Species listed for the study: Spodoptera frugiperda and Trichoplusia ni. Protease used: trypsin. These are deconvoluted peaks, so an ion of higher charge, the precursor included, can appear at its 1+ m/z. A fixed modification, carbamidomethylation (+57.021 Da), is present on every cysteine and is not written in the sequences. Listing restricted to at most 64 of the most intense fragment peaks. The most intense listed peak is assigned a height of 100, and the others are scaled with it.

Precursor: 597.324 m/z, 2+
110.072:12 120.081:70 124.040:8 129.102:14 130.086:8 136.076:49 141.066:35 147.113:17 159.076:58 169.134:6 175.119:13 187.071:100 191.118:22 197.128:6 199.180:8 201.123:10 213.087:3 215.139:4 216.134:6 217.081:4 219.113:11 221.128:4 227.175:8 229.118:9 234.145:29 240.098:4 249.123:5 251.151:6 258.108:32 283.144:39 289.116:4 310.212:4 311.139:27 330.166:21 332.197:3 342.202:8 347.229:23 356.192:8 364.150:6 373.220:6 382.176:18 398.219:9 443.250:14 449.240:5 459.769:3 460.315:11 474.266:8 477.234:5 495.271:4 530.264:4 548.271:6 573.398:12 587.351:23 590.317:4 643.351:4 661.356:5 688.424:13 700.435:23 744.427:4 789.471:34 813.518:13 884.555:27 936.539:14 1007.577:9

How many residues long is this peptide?
11 residues in total.

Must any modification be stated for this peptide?
No.

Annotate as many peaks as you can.
147.113 (y1 +K) | 234.145 (y2 +S) | 347.229 (y3 +L) | 460.315 (y4 +L) | 573.398 (y5 +L) | 688.424 (y6 +D) | 789.471 (y7 +T) | 936.539 (y8 +F) | 1007.577 (y9 +A) | 187.071 (b2 +GE) | 258.108 (b3 +A) | 129.102 (y1-H2O) | 130.086 (y1-NH3) | 216.134 (y2-H2O) | 459.769 (y8-H2O²⁺) | 240.098 (b3-H2O) | 159.076 (a2) | 191.118 (int. AF-CO) | 199.180 (int. LL-CO) | 201.123 (int. LS) | 217.081 (int. TD) | 219.113 (int. AF) | 221.128 (int. FT-CO) | 227.175 (int. LL) | 229.118 (int. DL) | 249.123 (int. FT) | 330.166 (int. TDL) | 342.202 (int. DLL) | 364.150 (int. FTD) | 443.250 (int. TDLL) | 477.234 (int. FTDL) | 120.081 (imm F)

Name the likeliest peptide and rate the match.
GEAFTDLLLSK
Confidence: 99%

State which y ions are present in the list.
y1, y2, y3, y4, y5, y6, y7, y8 and y9.

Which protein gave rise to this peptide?
Signal-induced proliferation-associated 1-like protein 1 (LOC118265179, A0A9R0CYJ2, Spodoptera frugiperda), residues 578 to 588; the same sequence is also encoded elsewhere (other genes: 3).

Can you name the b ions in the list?
b2 and b3.

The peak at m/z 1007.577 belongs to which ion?
The annotation at m/z 1007.577 is y9, which stands for the last 9 residues (AFTDLLLSK), charge 1+.